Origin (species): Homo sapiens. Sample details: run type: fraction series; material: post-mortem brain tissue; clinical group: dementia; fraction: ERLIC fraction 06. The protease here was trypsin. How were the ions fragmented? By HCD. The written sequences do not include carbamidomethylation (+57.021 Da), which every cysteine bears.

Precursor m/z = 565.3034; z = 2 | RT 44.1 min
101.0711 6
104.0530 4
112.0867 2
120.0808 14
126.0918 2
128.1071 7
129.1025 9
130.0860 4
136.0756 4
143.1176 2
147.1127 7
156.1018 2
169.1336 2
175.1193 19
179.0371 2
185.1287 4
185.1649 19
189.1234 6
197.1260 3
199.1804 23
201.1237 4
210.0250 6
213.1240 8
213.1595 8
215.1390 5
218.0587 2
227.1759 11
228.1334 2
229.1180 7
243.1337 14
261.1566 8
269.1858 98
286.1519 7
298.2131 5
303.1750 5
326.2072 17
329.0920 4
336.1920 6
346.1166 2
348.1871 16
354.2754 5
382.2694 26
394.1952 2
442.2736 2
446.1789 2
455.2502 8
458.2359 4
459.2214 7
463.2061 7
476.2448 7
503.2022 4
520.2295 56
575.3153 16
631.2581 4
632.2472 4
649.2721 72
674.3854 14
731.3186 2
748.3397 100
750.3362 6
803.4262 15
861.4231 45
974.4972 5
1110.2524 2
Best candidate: [+42.0106]-LIIVEGCQR
Match probability: 0.99
Other candidates: none
Modified residues: acetylation on the N-terminus
Monoisotopic mass: 1128.5961 Da
Error: -3.4 ppm
Explained intensity: 70%
Cleavages seen: 8 of 8
Neutral mass: 1128.592 Da
Order not shown by the fragments: none
Matched peaks:
m/z 101.0711: Imm-Q
m/z 112.0867: Imm-R-NH3
m/z 128.1071: a1
m/z 156.1018: b1
m/z 175.1193: y1
m/z 185.1649: internal IV-CO
m/z 199.1804: internal II-CO
m/z 201.1237: internal VE-CO
m/z 213.1595: internal IV
m/z 218.0587: internal GC
m/z 227.1759: internal II
m/z 229.1180: internal VE
m/z 269.1858: b2
m/z 286.1519: y2-NH3
m/z 303.1750: y2
m/z 346.1166: internal GCQ
m/z 354.2754: a3
m/z 382.2694: b3
m/z 446.1789: y3-NH3
m/z 463.2061: y3
m/z 503.2022: y4-NH3
m/z 520.2295: y4
m/z 631.2581: y5-H2O
m/z 632.2472: y5-NH3
m/z 649.2721: y5
m/z 731.3186: y6-NH3
m/z 748.3397: y6
m/z 861.4231: y7